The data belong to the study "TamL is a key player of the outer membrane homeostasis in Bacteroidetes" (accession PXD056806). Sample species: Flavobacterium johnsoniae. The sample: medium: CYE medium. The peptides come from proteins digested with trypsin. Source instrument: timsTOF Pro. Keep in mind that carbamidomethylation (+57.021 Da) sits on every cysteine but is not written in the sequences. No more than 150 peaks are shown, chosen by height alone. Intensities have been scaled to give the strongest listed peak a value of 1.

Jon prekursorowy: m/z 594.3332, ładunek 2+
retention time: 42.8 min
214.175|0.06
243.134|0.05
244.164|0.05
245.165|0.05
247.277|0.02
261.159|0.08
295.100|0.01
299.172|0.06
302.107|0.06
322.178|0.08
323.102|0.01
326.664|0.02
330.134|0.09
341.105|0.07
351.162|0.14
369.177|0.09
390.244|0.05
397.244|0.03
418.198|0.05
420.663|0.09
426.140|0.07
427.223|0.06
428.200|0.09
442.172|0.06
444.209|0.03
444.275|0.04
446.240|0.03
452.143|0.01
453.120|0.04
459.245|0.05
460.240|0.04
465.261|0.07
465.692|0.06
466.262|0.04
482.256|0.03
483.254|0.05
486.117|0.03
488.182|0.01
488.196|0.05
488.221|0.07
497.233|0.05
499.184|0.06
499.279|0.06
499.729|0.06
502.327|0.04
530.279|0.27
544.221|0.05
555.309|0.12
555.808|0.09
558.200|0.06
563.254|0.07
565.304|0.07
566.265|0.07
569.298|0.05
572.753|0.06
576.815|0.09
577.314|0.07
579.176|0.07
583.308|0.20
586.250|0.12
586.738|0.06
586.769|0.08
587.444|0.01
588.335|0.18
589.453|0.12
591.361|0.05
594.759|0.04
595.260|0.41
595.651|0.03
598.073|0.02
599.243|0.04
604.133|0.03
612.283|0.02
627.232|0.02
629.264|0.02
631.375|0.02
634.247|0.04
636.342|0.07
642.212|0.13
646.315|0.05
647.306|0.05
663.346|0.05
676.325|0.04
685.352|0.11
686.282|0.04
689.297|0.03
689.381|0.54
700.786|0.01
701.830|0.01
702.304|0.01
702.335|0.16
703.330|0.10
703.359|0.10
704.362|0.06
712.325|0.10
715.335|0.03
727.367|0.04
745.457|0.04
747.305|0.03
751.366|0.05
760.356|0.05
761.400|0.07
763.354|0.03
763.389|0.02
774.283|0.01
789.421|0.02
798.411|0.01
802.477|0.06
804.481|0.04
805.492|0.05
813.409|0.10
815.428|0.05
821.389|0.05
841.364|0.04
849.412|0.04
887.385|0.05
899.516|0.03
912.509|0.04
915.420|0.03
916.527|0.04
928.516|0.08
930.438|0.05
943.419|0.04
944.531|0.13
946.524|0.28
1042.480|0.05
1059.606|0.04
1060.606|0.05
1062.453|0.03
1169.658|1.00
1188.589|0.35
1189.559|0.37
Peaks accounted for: y2 +PK = 244.164 | y4 +SL = 444.275 | y6 +GS = 588.335 | y7 +T = 689.381 | y8 +L = 802.477 | y10 +GS = 946.524 | y11 +I = 1059.606 | b3 +QIG = 299.172 | b5 +SL = 499.279 | y10-H2O = 928.516 | b4-NH3 = 369.177 | b5-NH3 = 482.256 | b6-NH3 = 583.308 | b8-NH3 = 727.367 | b9-H2O = 813.409 | y11 M+1 = 1060.606
Top hit: QIGSLTGSSLPK
Reliability: 99%
Modifications: none
Precursor error: -3.3 ppm
Protein match: Endonuclease/exonuclease/phosphatase (Fjoh_0074, A5FNW0)
Residues: 721-732
Taxon: Flavobacterium johnsoniae
Precursor neutral mass: 1186.652 Da
Residues whose order the peaks leave open: G7-S8, S9-L10, P11-K12